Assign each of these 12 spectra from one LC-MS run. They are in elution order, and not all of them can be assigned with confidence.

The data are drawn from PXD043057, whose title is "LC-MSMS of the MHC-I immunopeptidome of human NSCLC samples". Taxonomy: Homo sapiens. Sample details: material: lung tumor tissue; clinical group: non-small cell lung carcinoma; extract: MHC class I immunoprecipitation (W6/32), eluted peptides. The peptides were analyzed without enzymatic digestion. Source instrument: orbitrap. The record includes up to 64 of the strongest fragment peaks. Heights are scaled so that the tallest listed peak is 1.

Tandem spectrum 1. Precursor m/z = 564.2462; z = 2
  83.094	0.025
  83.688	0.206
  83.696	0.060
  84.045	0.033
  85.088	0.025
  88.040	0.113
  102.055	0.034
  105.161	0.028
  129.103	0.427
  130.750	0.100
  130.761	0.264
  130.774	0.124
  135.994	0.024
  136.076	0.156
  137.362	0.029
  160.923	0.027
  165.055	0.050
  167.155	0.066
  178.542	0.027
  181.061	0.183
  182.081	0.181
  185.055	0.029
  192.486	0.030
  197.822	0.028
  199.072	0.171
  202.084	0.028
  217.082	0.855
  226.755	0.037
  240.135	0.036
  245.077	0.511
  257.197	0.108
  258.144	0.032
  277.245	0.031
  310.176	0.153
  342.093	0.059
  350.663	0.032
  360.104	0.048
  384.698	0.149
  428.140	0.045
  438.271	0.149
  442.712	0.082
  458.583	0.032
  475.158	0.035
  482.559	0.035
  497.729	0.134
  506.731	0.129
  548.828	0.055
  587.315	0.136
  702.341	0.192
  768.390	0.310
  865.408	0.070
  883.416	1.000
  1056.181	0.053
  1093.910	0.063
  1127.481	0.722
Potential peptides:
- DEDGGSEKKY | 0.99
PTMs: none; Precursor mass error: -0.0 ppm; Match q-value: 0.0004; Residues the ladder does not order: G4-E7
Ion assignments: 182.081 y(1), 310.176 y(2), 438.271 y(3), 768.390 y(7), 384.698 y(7)²⁺, 883.416 y(8), 506.731 y(9)²⁺, 245.077 b(2), 360.104 b(3), 865.408 y(8)-H2O, 497.729 y(9)-H2O²⁺, 342.093 b(3)-H2O, 88.040 a(1), 217.082 a(2), 1127.481 precursor, 202.084 int GGS, 240.135 int EK-H2O, 257.197 int KK, 258.144 int EK, 84.045 imm(E-H2O), 102.055 imm(E), 136.076 imm(Y)

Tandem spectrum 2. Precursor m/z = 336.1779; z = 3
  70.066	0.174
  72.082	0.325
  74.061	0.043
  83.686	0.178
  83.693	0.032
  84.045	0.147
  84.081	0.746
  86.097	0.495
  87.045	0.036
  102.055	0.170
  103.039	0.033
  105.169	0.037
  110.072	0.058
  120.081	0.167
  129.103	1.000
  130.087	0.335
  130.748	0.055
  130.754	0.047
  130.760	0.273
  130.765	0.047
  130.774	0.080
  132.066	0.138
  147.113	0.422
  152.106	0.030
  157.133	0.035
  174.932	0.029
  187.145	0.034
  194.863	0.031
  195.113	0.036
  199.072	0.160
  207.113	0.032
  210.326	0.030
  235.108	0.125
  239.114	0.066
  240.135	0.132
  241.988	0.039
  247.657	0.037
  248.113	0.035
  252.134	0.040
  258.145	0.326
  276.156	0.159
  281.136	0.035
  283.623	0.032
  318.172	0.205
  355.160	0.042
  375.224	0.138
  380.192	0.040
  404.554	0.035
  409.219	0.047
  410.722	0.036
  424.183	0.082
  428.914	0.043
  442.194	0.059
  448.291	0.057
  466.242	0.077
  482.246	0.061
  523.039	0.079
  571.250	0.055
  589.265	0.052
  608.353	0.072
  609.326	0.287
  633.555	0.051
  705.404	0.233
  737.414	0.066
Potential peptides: not identified

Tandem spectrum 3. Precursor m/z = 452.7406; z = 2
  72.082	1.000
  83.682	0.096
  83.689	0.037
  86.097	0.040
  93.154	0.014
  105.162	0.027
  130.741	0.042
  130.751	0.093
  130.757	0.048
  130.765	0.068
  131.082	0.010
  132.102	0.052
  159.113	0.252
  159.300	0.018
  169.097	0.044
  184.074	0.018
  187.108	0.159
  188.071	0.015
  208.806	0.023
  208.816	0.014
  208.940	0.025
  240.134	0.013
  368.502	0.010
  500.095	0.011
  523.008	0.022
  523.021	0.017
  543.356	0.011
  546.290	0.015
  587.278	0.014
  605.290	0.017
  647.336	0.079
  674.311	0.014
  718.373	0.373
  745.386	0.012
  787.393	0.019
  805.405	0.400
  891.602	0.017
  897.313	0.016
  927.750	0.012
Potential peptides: no peptide assigned

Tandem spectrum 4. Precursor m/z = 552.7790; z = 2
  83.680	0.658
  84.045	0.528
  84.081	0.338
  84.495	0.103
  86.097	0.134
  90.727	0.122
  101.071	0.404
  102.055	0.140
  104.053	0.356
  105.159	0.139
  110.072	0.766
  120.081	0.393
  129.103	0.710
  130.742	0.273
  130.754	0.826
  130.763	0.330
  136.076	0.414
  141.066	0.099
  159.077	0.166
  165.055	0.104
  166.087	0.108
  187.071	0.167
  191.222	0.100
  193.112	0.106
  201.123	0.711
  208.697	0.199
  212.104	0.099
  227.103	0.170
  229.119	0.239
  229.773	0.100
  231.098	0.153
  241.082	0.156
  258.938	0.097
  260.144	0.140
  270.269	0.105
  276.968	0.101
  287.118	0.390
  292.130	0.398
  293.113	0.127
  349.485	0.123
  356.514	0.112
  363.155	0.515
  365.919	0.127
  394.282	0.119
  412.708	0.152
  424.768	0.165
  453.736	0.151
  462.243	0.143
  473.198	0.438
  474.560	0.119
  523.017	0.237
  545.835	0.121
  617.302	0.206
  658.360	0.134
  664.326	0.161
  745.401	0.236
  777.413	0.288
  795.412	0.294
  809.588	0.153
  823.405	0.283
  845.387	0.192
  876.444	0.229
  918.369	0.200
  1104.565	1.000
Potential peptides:
- EVMKGIHQY | 0.99
PTMs: none; Precursor mass error: +0.1 ppm; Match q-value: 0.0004; Residues the ladder does not order: E1-V2, G5-I6
Ion assignments: 617.302 y(5), 745.401 y(6), 876.444 y(7), 229.119 b(2), 658.360 b(6), 795.412 b(7), 462.243 b(8)²⁺, 292.130 y(2)-H2O, 293.113 y(2)-NH3, 777.413 b(7)-H2O, 102.055 a(1), 201.123 a(2), 84.045 imm(E-H2O), 84.081 imm(K-NH3), 86.097 imm(L/I), 101.071 imm(Q), 104.053 imm(M), 110.072 imm(H), 136.076 imm(Y)

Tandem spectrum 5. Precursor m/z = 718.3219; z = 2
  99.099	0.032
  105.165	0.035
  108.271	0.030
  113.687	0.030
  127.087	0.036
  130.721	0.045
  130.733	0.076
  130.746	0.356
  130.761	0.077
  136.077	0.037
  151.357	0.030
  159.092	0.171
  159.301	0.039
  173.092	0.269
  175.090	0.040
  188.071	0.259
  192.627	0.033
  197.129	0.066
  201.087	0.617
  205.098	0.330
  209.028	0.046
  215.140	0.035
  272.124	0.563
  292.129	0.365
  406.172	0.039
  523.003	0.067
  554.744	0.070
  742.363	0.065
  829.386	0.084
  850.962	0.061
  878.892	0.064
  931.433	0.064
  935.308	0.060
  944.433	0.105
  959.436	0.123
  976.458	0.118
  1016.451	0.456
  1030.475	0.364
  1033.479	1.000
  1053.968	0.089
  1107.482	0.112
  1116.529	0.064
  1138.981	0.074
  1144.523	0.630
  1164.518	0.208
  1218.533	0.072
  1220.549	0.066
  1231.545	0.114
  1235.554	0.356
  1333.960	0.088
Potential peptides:
- AEAMGSARGGAANSW | 0.90
PTMs: none; Precursor mass error: -1.2 ppm; Residues the ladder does not order: A1-E2, S6-A11
Ion assignments: 205.098 y(1), 292.129 y(2), 406.172 y(3), 976.458 y(10), 1033.479 y(11), 1164.518 y(12), 1235.554 y(13), 201.087 b(2), 272.124 b(3), 959.436 b(11), 1030.475 b(12), 1144.523 b(13), 1231.545 b(14), 1016.451 y(11)-NH3, 1218.533 y(13)-NH3, 173.092 a(2), 159.092 imm(W)

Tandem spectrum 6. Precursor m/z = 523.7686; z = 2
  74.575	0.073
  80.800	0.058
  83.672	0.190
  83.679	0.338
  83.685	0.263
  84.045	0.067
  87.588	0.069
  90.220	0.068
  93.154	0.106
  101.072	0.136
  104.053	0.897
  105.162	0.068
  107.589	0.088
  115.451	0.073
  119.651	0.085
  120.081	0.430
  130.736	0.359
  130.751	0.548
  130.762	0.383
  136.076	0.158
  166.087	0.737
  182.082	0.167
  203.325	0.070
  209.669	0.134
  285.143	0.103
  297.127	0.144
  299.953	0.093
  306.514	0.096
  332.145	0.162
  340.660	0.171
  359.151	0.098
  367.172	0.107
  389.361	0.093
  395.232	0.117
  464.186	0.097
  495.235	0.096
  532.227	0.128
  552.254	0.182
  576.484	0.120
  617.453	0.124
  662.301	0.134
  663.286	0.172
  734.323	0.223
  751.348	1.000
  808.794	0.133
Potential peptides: no peptide assigned

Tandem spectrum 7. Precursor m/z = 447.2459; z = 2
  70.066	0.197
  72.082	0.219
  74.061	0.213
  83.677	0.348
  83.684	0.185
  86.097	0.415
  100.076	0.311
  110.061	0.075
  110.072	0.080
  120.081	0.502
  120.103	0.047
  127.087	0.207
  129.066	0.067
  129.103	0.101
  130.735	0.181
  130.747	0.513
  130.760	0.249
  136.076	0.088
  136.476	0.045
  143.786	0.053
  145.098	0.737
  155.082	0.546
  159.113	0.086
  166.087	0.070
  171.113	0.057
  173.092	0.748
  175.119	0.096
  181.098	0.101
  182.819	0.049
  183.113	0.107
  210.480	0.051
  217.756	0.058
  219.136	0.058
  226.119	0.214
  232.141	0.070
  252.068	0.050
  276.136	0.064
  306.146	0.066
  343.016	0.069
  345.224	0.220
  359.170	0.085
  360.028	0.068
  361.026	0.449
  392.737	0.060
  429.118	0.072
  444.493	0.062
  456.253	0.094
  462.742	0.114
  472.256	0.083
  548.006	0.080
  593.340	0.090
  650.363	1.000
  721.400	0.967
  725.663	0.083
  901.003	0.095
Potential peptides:
- ATAGFTIGR | 0.99
PTMs: none; Precursor mass error: +0.7 ppm; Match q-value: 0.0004; Residues the ladder does not order: A1-T2, F5-T6
Ion assignments: 175.119 y(1), 232.141 y(2), 345.224 y(3), 593.340 y(5), 650.363 y(6), 721.400 y(7), 173.092 b(2), 155.082 b(2)-H2O, 226.119 b(3)-H2O, 145.098 a(2), 129.066 int AG, 171.113 int IG, 276.136 int AGF, 306.146 int GFT, 74.061 imm(T), 86.097 imm(L/I), 120.081 imm(F)

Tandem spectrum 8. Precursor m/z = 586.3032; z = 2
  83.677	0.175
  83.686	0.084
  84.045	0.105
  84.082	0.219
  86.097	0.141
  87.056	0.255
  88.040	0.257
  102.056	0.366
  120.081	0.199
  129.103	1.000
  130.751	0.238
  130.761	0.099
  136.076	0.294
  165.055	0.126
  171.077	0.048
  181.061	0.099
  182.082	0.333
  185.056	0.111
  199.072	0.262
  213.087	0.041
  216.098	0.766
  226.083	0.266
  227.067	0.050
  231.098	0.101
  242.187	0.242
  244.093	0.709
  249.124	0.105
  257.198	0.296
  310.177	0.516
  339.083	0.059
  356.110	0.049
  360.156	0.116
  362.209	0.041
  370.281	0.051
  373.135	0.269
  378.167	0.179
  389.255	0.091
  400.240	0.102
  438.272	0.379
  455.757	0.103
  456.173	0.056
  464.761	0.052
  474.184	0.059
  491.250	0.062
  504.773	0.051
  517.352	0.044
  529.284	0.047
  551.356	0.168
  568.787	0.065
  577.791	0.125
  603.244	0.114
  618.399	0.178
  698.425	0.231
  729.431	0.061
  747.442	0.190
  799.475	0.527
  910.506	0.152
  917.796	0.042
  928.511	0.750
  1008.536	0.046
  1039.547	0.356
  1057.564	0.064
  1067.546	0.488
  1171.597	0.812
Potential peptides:
- NEETFLKKY | 0.99
PTMs: none; Precursor mass error: -0.2 ppm; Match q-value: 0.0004; Residues the ladder does not order: none
Ion assignments: 182.082 y(1), 310.177 y(2), 438.272 y(3), 551.356 y(4), 698.425 y(5), 799.475 y(6), 400.240 y(6)²⁺, 928.511 y(7), 464.761 y(7)²⁺, 1057.564 y(8), 529.284 y(8)²⁺, 244.093 b(2), 373.135 b(3), 474.184 b(4), 910.506 y(7)-H2O, 455.757 y(7)-H2O²⁺, 1039.547 y(8)-H2O, 226.083 b(2)-H2O, 227.067 b(2)-NH3, 356.110 b(3)-NH3, 456.173 b(4)-H2O, 603.244 b(5)-H2O, 87.056 a(1), 216.098 a(2), 577.791 precursor-NH3²⁺, 1171.597 precursor, 213.087 int ET-H2O, 231.098 int ET, 242.187 int LK, 249.124 int TF, 257.198 int KK, 360.156 int ETF-H2O, 362.209 int TFL, 370.281 int LKK, 378.167 int ETF, 389.255 int FLK, 491.250 int ETFL, 517.352 int FLKK, 84.045 imm(E-H2O), 84.082 imm(K-NH3), 86.097 imm(L/I), 102.056 imm(E), 120.081 imm(F), 136.076 imm(Y)

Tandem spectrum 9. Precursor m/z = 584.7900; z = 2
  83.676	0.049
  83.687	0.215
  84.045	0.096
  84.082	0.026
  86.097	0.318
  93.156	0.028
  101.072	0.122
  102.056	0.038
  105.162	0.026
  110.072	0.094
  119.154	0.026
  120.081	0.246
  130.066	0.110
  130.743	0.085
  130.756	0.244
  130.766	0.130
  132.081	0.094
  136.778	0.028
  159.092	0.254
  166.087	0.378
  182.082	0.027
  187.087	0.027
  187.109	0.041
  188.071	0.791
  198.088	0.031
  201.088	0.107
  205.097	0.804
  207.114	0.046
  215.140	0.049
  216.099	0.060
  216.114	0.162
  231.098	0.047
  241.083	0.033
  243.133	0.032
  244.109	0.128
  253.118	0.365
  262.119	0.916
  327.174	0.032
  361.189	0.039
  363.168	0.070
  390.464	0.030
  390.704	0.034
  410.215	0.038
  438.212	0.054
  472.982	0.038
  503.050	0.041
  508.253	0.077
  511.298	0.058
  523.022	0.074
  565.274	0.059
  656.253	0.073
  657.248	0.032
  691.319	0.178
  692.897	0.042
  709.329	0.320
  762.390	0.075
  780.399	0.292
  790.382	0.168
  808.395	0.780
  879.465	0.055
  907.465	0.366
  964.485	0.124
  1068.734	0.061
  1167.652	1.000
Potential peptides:
- ELQHGSGVVGW | 0.99
PTMs: none; Precursor mass error: -1.6 ppm; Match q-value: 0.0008; Residues the ladder does not order: E1-L2, Q3-H4, S6-G7
Ion assignments: 205.097 y(1), 262.119 y(2), 361.189 y(3), 243.133 b(2), 508.253 b(4), 565.274 b(5), 709.329 b(7), 808.395 b(8), 907.465 b(9), 964.485 b(10), 187.087 y(1)-H2O, 244.109 y(2)-H2O, 691.319 b(7)-H2O, 790.382 b(8)-H2O, 102.056 a(1), 215.140 a(2), 780.399 a(8), 879.465 a(9), 84.045 imm(E-H2O), 86.097 imm(L/I), 101.072 imm(Q), 110.072 imm(H), 159.092 imm(W)

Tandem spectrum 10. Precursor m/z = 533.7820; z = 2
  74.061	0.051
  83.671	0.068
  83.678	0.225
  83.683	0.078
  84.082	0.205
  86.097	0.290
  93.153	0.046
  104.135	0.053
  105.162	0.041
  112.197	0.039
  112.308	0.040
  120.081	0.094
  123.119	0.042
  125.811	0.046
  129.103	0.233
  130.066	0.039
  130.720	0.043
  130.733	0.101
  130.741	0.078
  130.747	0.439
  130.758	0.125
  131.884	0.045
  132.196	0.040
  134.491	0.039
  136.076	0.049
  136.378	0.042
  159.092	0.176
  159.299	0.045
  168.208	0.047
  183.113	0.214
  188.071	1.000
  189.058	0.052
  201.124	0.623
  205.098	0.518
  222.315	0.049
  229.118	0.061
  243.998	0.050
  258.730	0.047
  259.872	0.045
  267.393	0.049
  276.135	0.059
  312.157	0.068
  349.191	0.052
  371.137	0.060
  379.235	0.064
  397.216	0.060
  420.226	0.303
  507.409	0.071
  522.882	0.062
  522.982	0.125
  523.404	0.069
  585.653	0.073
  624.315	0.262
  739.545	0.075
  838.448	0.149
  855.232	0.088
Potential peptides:
- EVTIKGYAW | 0.75
- another sequence or form | 0.25
Ion assignments: 205.098 y(1), 276.135 y(2), 624.315 y(5), 838.448 y(7), 229.118 b(2), 312.157 b(3)-H2O, 201.124 a(2), 349.191 int KGY, 420.226 int KGYA, 74.061 imm(T), 84.082 imm(K-NH3), 86.097 imm(L/I), 136.076 imm(Y), 159.092 imm(W)

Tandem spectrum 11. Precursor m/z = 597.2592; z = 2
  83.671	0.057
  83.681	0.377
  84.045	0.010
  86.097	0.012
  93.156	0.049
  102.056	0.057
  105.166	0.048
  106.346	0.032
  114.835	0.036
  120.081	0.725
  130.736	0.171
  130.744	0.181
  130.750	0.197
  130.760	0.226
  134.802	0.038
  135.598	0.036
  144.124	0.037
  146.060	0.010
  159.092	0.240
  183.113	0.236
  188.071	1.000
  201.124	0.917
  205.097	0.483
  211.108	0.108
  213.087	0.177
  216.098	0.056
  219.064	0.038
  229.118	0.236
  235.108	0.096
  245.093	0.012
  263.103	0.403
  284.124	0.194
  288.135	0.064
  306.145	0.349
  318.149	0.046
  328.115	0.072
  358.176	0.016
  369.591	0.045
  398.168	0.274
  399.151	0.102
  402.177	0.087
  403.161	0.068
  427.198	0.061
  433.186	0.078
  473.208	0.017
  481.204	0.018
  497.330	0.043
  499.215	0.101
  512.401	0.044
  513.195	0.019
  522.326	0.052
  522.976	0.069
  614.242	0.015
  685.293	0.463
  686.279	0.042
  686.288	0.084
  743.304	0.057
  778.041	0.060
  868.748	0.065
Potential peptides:
- EVFDPDANTW | 0.90
PTMs: none; Precursor mass error: +0.1 ppm; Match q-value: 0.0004; Residues the ladder does not order: E1-V2, F3-N8
Ion assignments: 205.097 y(1), 306.145 y(2), 229.118 b(2), 288.135 y(2)-H2O, 402.177 y(3)-H2O, 403.161 y(3)-NH3, 686.279 y(6)-NH3, 211.108 b(2)-H2O, 358.176 b(3)-H2O, 473.208 b(4)-H2O, 685.293 b(6)-H2O, 102.056 a(1), 201.124 a(2), 213.087 int DP, 216.098 int NT, 235.108 int FD-CO, 263.103 int FD, 284.124 int PDA, 328.115 int DPD, 398.168 int PDAN, 399.151 int DPDA, 499.215 int PDANT, 84.045 imm(E-H2O), 120.081 imm(F), 159.092 imm(W)

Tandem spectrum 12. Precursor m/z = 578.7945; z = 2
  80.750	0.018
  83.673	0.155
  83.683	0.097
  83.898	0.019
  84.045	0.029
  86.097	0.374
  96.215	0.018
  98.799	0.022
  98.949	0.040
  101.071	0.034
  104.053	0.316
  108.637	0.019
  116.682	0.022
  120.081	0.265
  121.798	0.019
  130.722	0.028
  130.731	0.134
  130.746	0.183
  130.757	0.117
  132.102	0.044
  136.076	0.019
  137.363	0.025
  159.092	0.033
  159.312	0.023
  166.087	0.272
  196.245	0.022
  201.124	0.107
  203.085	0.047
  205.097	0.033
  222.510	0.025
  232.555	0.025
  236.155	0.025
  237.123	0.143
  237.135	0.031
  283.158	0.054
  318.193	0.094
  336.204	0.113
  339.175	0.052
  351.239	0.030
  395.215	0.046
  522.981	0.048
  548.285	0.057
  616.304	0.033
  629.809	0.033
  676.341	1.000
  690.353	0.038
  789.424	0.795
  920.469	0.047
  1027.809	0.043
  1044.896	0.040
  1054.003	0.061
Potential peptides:
- HVVPDQLMAF | 0.99
PTMs: none; Precursor mass error: -0.2 ppm; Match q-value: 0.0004; Residues the ladder does not order: H1-V2, P4-D5
Ion assignments: 166.087 y(1), 237.123 y(2), 237.135 b(2), 336.204 b(3), 548.285 b(5), 676.341 b(6), 789.424 b(7), 395.215 b(7)²⁺, 920.469 b(8), 318.193 b(3)-H2O, 203.085 int MA, 84.045 imm(Q-NH3), 86.097 imm(L/I), 101.071 imm(Q), 104.053 imm(M), 120.081 imm(F)